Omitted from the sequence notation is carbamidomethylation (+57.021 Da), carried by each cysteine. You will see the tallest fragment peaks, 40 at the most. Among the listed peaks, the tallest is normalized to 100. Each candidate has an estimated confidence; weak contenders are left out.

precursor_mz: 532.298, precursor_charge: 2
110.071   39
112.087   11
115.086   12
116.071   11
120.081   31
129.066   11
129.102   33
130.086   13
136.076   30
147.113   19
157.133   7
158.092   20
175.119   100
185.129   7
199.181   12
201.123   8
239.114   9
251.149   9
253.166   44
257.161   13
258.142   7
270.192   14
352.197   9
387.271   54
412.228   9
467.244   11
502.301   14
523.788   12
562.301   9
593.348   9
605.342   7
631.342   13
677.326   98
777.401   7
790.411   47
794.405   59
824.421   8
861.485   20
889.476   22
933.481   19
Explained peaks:
175.12 y1
387.27 y3
502.30 y4
631.34 y5
794.41 y6
270.19 b2
562.30 b4
677.33 b5
790.41 b6
889.48 b7
158.09 y1-17
257.16 y2-17
933.48 y7-17
467.24 y7-17(2+)
253.17 b2-17
861.49 a7
523.79 precursor-17(2+)
112.09 immonium R-17
136.08 immonium Y
Possible identities:
  LRYEDLVR (prob. 0.99)
Calculated monoisotopic mass: 1062.5822 Da
Matched intensity: 69%
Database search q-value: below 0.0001
Source protein: Carbohydrate sulfotransferase 7 (CHST7, Q9NS84)
Protein positions: 373-380
Neutral mass: 1062.581 Da
Order not fixed by the main ion series: L1-R2

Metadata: Source organism: Homo sapiens. Recorded for this sample: material: integrin adhesion complexes from keratinocytes; time: 72 h culture; extract: DTBP-crosslinked integrin adhesion complex isolation, in-gel trypsin digestion. The peptides come from proteins digested with trypsin. The mass spectrometer was Q Exactive HF.